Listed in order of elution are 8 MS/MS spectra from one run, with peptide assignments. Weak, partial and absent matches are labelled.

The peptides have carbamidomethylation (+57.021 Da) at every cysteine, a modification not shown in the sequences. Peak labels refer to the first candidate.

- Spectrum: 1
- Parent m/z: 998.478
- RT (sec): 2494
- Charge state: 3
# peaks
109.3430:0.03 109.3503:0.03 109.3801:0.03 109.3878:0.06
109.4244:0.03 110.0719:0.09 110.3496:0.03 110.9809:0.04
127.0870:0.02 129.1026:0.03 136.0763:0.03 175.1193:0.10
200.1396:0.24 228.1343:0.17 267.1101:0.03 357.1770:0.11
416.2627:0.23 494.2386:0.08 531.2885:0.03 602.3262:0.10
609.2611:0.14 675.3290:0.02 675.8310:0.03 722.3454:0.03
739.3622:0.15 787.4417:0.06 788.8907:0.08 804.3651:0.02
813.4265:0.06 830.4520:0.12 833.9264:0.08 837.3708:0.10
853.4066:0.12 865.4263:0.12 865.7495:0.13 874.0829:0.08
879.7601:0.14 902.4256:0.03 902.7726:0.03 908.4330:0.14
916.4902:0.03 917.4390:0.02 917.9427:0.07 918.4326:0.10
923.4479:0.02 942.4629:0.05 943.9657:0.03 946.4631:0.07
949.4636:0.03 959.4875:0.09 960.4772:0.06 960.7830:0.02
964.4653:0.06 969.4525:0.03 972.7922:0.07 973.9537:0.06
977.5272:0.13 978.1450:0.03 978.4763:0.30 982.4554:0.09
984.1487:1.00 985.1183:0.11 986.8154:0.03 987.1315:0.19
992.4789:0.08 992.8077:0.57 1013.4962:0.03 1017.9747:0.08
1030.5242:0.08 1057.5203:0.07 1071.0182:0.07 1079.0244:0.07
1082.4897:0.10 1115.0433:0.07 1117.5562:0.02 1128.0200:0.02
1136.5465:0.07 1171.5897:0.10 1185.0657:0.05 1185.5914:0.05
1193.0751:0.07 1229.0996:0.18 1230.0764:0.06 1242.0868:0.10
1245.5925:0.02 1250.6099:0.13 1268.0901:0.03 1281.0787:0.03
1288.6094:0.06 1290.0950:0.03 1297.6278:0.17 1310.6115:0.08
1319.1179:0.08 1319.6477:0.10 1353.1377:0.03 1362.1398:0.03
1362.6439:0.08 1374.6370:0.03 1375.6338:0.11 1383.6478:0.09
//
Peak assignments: y1 at 175.1193, y3 at 416.2627, y4 at 531.2885, y5 at 602.3262, y7 at 830.4520, y8 at 959.4875, y9 at 1030.5242, y11 at 1288.6094, y18++ at 1079.0244, y19++ at 1136.5465, y20++ at 1193.0751, y21++ at 1250.6099, y22++ at 1319.1179, y22+++ at 879.7601, y23++ at 1383.6478, b2 at 228.1343, b3 at 357.1770, b4 at 494.2386, b5 at 609.2611, b6 at 722.3454, b7 at 837.3708, b11++ at 675.3290, b12++ at 739.3622, b13++ at 788.8907, b14++ at 853.4066, b15++ at 917.9427, b16++ at 982.4554, b17++ at 1017.9747, b18++ at 1082.4897, y7-NH3 at 813.4265, y8-NH3 at 942.4629, y9-NH3 at 1013.4962, y19-NH3++ at 1128.0200, y21-NH3++ at 1242.0868, y22-NH3++ at 1310.6115, y23-H2O++ at 1374.6370, b16-NH3++ at 973.9537, b22-NH3++ at 1281.0787, a2 at 200.1396, precursor-H2O+++ at 992.4789, precursor-NH3+++ at 992.8077, internal-EH at 267.1101, imm. H at 110.0719, b11++ isotope at 675.8310
Assignment: NLEHDLDNLREQVEEEAEGK[+43.0058]ADIQR (prob. 90%)
Mods: carbamylation on K20

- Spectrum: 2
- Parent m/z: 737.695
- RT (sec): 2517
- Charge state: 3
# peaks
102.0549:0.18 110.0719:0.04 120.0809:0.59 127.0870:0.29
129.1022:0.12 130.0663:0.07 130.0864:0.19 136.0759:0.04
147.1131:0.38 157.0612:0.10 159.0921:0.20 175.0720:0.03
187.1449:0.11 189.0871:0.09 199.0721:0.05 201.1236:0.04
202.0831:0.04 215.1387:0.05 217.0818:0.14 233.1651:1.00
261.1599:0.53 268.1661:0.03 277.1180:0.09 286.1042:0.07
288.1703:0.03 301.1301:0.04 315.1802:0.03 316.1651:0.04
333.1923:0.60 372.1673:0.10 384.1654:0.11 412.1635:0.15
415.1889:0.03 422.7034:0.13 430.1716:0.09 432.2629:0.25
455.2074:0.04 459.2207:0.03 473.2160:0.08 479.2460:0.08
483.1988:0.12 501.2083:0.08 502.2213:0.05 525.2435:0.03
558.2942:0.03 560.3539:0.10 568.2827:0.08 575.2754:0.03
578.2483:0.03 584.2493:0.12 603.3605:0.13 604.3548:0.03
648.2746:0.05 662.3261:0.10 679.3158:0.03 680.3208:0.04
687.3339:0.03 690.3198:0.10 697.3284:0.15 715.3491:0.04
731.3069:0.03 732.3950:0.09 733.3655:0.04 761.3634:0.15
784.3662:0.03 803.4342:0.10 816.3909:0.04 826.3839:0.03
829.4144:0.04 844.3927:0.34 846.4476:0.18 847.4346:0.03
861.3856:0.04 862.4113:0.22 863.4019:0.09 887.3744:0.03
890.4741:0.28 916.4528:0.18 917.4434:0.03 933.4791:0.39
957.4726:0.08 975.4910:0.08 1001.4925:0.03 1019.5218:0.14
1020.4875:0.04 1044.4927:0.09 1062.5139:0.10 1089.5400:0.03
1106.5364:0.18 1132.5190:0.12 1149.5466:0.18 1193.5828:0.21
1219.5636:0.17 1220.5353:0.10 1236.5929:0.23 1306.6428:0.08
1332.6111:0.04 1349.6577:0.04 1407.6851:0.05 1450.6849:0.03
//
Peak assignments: y1 at 147.1131, y2 at 333.1923, y3 at 432.2629, y4 at 603.3605, y5 at 732.3950, y6 at 846.4476, y7 at 933.4791, y9++ at 575.2754, y10 at 1236.5929, y11 at 1349.6577, b2 at 261.1599, b6 at 690.3198, b7 at 761.3634, b8 at 862.4113, b9 at 975.4910, b10 at 1062.5139, b11 at 1149.5466, y1-H2O at 129.1022, y1-NH3 at 130.0864, y2-H2O at 315.1802, y2-NH3 at 316.1651, y6-NH3 at 829.4144, y7-NH3 at 916.4528, y8-H2O at 1044.4927, y9-NH3 at 1132.5190, y10-NH3 at 1219.5636, b8-H2O at 844.3927, b9-H2O at 957.4726, a2 at 233.1651, a6 at 662.3261, a7 at 733.3655, internal-SS-H2O at 157.0612, internal-SS at 175.0720, internal-TL-CO at 187.1449, internal-SE-CO at 189.0871, internal-SE-H2O at 199.0721, internal-LS at 201.1236, internal-SN at 202.0831, internal-TL at 215.1387, internal-SE at 217.0818, internal-FE at 277.1180, internal-GGW at 301.1301, internal-GGWA at 372.1673, internal-EGGW at 430.1716, imm. E at 102.0549, imm. F at 120.0809, imm. W at 159.0921
Assignment: LFEGGWATLSSESNEK[+43.0058]VWK (prob. 90%)
Mods: carbamylation on K16

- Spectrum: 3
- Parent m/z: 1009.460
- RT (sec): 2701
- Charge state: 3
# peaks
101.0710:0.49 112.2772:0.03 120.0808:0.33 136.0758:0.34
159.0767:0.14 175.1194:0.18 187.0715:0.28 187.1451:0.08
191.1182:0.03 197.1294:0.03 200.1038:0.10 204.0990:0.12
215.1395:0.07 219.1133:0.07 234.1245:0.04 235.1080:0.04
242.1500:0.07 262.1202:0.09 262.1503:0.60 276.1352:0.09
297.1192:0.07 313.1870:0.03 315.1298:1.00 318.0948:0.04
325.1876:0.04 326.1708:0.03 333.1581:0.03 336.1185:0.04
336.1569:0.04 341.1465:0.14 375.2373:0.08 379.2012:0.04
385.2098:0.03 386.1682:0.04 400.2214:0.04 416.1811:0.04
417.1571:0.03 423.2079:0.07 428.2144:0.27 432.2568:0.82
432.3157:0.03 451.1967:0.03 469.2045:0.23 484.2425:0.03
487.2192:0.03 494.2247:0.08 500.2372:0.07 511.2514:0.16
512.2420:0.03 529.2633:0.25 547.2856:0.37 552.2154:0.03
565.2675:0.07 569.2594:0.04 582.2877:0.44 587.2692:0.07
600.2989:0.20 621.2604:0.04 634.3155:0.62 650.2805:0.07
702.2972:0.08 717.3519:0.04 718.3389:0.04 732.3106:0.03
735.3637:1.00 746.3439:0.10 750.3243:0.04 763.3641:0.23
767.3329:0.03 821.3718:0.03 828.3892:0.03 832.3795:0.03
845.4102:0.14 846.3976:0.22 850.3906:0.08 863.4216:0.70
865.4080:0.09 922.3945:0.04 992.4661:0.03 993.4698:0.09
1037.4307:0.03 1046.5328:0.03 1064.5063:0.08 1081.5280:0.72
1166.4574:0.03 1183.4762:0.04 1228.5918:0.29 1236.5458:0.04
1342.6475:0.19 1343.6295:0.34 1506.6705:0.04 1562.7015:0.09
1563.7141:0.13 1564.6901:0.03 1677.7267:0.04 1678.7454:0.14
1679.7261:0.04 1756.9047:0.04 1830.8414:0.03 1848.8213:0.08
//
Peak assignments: y1 at 175.1194, y2 at 262.1503, y3 at 375.2373, y4 at 432.2568, y5 at 547.2856, y6 at 634.3155, y7 at 735.3637, y8 at 863.4216, y10 at 1081.5280, y11 at 1228.5918, y12 at 1343.6295, y13 at 1506.6705, y14 at 1563.7141, y15 at 1678.7454, y17 at 1848.8213, b2 at 187.0715, b3 at 315.1298, b4 at 428.2144, b5 at 529.2633, b6 at 600.2989, b7 at 763.3641, b8 at 850.3906, y7-H2O at 717.3519, y7-NH3 at 718.3389, y8-H2O at 845.4102, y8-NH3 at 846.3976, y8-H2O++ at 423.2079, y9-H2O at 992.4661, y9-NH3 at 993.4698, y10-NH3 at 1064.5063, y17-H2O at 1830.8414, b3-H2O at 297.1192, b5-H2O at 511.2514, b5-NH3 at 512.2420, b6-H2O at 582.2877, b7-NH3 at 746.3439, b8-H2O at 832.3795, a2 at 159.0767, a4 at 400.2214, internal-IT-CO at 187.1451, internal-FA-CO at 191.1182, internal-IT-H2O at 197.1294, internal-AQ at 200.1038, internal-IT at 215.1395, internal-FA at 219.1133, internal-AY at 235.1080, internal-QI at 242.1500, internal-FQ at 276.1352, internal-AQI at 313.1870, internal-DGY at 336.1185, internal-TAY at 336.1569, internal-DVGL at 385.2098, internal-NDVG at 386.1682, internal-SNDV at 416.1811, imm. Q at 101.0710, imm. F at 120.0808, imm. Y at 136.0758
Assignment: DAQITAYSNDVGLDGYN[+0.9840]FAFQTSDGISR (prob. 90%)
Mods: deamidation on N17

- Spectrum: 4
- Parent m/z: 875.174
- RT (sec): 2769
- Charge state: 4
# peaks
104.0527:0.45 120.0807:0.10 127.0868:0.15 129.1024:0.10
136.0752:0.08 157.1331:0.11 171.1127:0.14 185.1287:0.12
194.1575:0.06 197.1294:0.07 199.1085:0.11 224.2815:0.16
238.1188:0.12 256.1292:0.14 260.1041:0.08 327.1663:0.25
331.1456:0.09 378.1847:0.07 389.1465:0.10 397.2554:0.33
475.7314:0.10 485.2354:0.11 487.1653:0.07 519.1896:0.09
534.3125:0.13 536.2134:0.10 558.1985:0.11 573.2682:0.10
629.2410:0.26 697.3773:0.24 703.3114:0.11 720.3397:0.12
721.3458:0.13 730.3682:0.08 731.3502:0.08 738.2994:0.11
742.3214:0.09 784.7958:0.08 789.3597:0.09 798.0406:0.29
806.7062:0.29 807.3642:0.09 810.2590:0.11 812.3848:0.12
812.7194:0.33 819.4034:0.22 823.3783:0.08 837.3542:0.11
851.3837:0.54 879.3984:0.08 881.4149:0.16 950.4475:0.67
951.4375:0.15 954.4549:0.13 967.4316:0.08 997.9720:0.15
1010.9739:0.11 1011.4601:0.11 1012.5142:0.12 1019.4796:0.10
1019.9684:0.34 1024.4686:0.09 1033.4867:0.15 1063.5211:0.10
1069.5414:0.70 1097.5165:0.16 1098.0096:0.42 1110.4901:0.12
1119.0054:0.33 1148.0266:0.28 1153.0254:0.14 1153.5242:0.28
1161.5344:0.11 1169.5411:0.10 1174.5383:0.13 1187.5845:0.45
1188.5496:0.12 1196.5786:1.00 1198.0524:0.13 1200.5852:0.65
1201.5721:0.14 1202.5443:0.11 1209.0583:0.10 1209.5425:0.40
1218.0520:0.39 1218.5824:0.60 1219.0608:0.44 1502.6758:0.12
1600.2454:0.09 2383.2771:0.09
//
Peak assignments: no assignments
Assignment: no reliable match

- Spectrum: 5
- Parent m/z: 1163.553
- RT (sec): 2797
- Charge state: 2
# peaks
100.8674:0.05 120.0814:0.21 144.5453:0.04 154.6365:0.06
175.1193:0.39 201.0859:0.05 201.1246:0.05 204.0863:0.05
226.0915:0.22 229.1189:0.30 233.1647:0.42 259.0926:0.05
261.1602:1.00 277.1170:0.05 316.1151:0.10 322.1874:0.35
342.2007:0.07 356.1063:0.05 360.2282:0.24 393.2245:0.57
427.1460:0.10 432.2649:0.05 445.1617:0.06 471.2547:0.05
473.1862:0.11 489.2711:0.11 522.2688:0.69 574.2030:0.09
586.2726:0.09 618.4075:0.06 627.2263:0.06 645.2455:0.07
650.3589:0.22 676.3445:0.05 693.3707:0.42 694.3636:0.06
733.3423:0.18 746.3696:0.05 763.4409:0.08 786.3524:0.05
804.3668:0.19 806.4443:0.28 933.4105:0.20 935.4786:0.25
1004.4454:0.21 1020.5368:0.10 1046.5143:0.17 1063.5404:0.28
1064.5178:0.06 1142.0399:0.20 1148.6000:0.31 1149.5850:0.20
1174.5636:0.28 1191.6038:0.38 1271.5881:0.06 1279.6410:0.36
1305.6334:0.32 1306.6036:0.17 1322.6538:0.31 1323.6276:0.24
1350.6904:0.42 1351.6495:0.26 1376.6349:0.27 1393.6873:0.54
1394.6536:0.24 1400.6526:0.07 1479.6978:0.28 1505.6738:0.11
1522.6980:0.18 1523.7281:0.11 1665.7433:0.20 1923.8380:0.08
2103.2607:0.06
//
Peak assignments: y1 at 175.1193, y2 at 322.1874, y3 at 393.2245, y4 at 522.2688, y5 at 693.3707, y6 at 806.4443, y7 at 935.4786, y8 at 1063.5404, y9 at 1191.6038, y10 at 1322.6538, y11 at 1393.6873, b2 at 261.1602, b3 at 360.2282, b4 at 489.2711, b6 at 733.3423, b7 at 804.3668, b8 at 933.4105, b9 at 1004.4454, y5-NH3 at 676.3445, y8-NH3 at 1046.5143, y9-NH3 at 1174.5636, y10-NH3 at 1305.6334, b4-H2O at 471.2547, b7-H2O at 786.3524, a2 at 233.1647, internal-AE at 201.0859, internal-VE-CO at 201.1246, internal-VE at 229.1189, internal-EE at 259.0926, internal-EDA at 316.1151, internal-LVE at 342.2007, internal-VEED at 473.1862, imm. F at 120.0814
Assignment: FLVEEDAEAMQQELK[+43.0058]EAFR (prob. 90%)
Mods: carbamylation on K15

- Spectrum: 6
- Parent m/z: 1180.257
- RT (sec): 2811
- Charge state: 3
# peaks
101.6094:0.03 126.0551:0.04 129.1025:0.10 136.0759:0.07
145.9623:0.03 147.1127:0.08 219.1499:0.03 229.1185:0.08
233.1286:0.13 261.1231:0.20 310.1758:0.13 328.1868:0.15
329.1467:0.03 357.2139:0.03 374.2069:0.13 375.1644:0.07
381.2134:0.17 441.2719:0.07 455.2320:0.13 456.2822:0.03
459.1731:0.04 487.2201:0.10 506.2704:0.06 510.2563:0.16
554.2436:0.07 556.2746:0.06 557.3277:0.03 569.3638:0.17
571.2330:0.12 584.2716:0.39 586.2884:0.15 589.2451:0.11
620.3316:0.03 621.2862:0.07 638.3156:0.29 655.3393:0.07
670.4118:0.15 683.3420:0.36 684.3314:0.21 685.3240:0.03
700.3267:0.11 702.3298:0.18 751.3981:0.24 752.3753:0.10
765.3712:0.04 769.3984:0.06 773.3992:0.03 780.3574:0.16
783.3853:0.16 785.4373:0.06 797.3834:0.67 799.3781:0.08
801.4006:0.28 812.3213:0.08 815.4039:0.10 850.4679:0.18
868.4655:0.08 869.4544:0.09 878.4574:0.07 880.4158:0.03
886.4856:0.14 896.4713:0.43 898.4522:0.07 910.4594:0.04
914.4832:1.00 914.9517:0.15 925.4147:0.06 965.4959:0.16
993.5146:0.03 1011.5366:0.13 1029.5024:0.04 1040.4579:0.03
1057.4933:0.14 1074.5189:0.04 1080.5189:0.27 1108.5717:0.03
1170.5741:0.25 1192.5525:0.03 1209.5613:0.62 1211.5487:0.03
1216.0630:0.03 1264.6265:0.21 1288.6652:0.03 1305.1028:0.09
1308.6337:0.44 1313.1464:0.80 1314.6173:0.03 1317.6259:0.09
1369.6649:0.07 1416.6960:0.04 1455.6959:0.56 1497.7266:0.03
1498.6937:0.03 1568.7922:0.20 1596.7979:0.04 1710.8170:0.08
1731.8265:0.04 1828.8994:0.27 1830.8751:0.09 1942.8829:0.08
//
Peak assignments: y1 at 147.1127, y2 at 310.1758, y3 at 381.2134, y4 at 510.2563, y5 at 638.3156, y6 at 751.3981, y7 at 850.4679, y8 at 965.4959, y9 at 1080.5189, y10 at 1209.5613, y11 at 1308.6337, y12 at 1455.6959, y13 at 1568.7922, y15 at 1828.8994, y15++ at 914.9517, y21++ at 1264.6265, y22++ at 1313.1464, b5 at 589.2451, b6 at 702.3298, b7 at 801.4006, b8 at 914.4832, b9 at 1011.5366, b9++ at 506.2704, b14 at 1596.7979, y1-H2O at 129.1025, y5-NH3 at 621.2862, b5-H2O at 571.2330, b7-H2O at 783.3853, b8-H2O at 896.4713, b9-H2O at 993.5146, a7 at 773.3992, a8 at 886.4856, internal-DL at 229.1185, internal-PY-CO at 233.1286, internal-PY at 261.1231, internal-DLV at 328.1868, internal-QQ[+0.9840]A at 329.1467, internal-KDL at 357.2139, internal-PYL at 374.2069, internal-NPY at 375.1644, internal-DLVL at 441.2719, internal-PPPY at 455.2320, internal-KDLV at 456.2822, internal-VEDD at 459.1731, internal-PPYE at 487.2201, internal-PPPYE at 584.2716, internal-PPYEV at 586.2884, internal-PPPYEV at 683.3420, internal-PPYEVN at 700.3267, imm. Y at 136.0759
Assignment: EDTKDLVLPPPYEVNPYLFVEDDVIQQ[+0.9840]AYK (prob. 99%)
Mods: deamidation on Q27

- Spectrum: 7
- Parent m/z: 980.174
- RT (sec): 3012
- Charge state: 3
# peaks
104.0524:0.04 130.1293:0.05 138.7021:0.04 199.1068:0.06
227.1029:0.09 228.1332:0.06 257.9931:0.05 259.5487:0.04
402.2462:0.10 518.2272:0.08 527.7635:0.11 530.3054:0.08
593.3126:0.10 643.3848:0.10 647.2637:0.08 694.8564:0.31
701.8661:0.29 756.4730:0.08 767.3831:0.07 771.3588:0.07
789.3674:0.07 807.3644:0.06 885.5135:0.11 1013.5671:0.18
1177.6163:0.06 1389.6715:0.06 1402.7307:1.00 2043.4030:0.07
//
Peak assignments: y3 at 402.2462, y4 at 530.3054, y5 at 643.3848, y6 at 756.4730, y7 at 885.5135, y8 at 1013.5671, y11 at 1402.7307, y11++ at 701.8661, b7 at 789.3674, b7-H2O at 771.3588, internal-PE-CO at 199.1068, internal-PE at 227.1029, internal-LN at 228.1332, internal-PEYQ at 518.2272, internal-PEYQE at 647.2637, imm. M at 104.0524
Assignment: SPEFQSIISTLNAM[+15.9949]PEYQELLQNLR at M+1 (prob. 90%)
Mods: oxidation on M14

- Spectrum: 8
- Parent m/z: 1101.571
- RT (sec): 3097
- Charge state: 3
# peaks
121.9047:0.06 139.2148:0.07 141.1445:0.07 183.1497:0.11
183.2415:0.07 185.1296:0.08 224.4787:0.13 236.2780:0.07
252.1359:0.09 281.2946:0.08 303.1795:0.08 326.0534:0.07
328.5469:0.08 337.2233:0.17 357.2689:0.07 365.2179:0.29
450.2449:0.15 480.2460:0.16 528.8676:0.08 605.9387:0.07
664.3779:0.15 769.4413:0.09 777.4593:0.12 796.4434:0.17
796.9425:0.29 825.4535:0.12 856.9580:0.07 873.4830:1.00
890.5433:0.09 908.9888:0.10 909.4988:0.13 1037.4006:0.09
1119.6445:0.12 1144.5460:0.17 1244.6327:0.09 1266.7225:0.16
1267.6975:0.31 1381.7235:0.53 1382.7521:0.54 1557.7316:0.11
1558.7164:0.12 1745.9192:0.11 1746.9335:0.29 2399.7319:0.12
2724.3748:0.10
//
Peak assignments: y3 at 303.1795, y4 at 450.2449, y6 at 664.3779, y7 at 777.4593, y8 at 890.5433, y10 at 1119.6445, y11 at 1266.7225, y12 at 1381.7235, y14++ at 796.4434, y16++ at 873.4830, y17++ at 908.9888, b2 at 185.1296, b7 at 769.4413, b10 at 1144.5460, b14 at 1557.7316, internal-PGP at 252.1359, internal-PGPI at 365.2179, internal-PGPIN[+0.9840] at 480.2460, y14++ isotope at 796.9425
Assignment: LAVDKELDEMVNEAPGPIN[+0.9840]FTQLLTLFAGR (prob. 85%)
Mods: deamidation on N19

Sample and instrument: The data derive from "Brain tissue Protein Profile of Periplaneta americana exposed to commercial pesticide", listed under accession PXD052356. Origin (species): Periplaneta americana. Brain lysate in urea/thiourea buffer, TCEP/DTT reduction, trypsin digestion, desalting; EASY-nLC 1200 with PepMap C18 50 cm column, 60 min gradient; Q Exactive Plus Orbitrap, m/z 350-2000. The protease here was trypsin. Fragmentation used: HCD.